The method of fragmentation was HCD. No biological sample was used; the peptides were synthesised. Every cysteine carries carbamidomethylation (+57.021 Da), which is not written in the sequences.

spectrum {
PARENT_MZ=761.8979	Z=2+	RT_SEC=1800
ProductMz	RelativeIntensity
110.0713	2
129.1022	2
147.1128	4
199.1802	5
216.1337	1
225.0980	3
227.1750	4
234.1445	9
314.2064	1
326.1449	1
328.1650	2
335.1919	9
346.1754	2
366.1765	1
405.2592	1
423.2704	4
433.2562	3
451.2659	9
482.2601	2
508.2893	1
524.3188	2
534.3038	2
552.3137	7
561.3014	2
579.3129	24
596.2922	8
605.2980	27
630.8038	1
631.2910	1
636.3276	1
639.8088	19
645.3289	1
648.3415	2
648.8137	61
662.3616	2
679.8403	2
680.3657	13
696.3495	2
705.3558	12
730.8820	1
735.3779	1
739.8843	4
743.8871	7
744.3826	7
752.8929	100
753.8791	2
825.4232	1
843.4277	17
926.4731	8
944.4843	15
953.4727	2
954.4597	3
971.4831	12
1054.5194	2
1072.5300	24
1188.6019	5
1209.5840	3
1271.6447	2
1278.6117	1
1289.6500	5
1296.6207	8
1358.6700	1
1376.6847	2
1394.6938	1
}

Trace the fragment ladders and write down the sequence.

The precursor has m/z 761.8979 and charge 2+, which gives a neutral mass of 1521.781 Da.

y ladder, starting at 19.018 for water plus a proton, read from the C-terminus:
y1 147.1128: +128.0950 = K
y2 234.1445: +87.0317 = S
y3 335.1919: +101.0474 = T
y4 482.2601: +147.0682 = F
y5 579.3129: +97.0528 = P
y? 971.4831: +392.1702 = a gap (residues unknown)
y? 1072.5300: +101.0469 = T
y? 1209.5840: +137.0540 = H
y? 1296.6207: +87.0367 = S
Last y ion to whole peptide (MH+): 226.17 = a mass that would fit L/I + L/I

b ladder (N-terminus first), start = proton (1.007):
b2 227.1750: +226.1677 = a mass that would fit L/I + L/I
b3 314.2064: +87.0314 = S
b4 451.2659: +137.0595 = H
b5 552.3137: +101.0478 = T
b6 680.3657: +128.0520 = Q
b7 843.4277: +163.0620 = Y
b8 944.4843: +101.0566 = T
b10 1188.6019: +244.1176 = a gap consistent with F + P, or L/I + M
b11 1289.6500: +101.0481 = T
b12 1376.6847: +87.0347 = S
Gap from the last b ion to MH+ - H2O: 128.09 = K

What the steps support is <gap 226.1677>SHTQYTPFTSK; they leave the rest open.

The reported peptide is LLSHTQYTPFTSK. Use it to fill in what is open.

- LL: calculated 226.168, observed 226.1677
Calculated mass 1521.783 Da; observed 1521.781 Da.

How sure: 0.99
Matched peaks: y1+ (147.1128); y2+ (234.1445); y3+ (335.1919); y4+ (482.2601); y5+ (579.3129); y8+ (971.4831); y9+ (1072.5300); y10+ (1209.5840); y10++ (605.2980); y11+ (1296.6207); y11++ (648.8137); y12++ (705.3558); b2+ (227.1750); b3+ (314.2064); b4+ (451.2659); b5+ (552.3137); b6+ (680.3657); b7+ (843.4277); b8+ (944.4843); b10+ (1188.6019); b11+ (1289.6500); b11++ (645.3289); b12+ (1376.6847); y1-H2O+ (129.1022); y2-H2O+ (216.1337); y5-H2O+ (561.3014); y8-H2O+ (953.4727); y8-NH3+ (954.4597); y9-H2O+ (1054.5194); y10-H2O++ (596.2922); y11-H2O+ (1278.6117); y11-H2O++ (639.8088); y12-H2O++ (696.3495); b4-H2O+ (433.2562); b5-H2O+ (534.3038); b6-H2O+ (662.3616); b7-H2O+ (825.4232); b8-H2O+ (926.4731); b11-H2O+ (1271.6447); b11-H2O++ (636.3276); b12-H2O+ (1358.6700); b12-H2O++ (679.8403); a2+ (199.1802); a4+ (423.2704); a5+ (524.3188); p-H2O++ (752.8929); internal SH (225.0980); internal SHT (326.1449); internal TPF-H2O (328.1650); internal TPF (346.1754); immonium H (110.0713)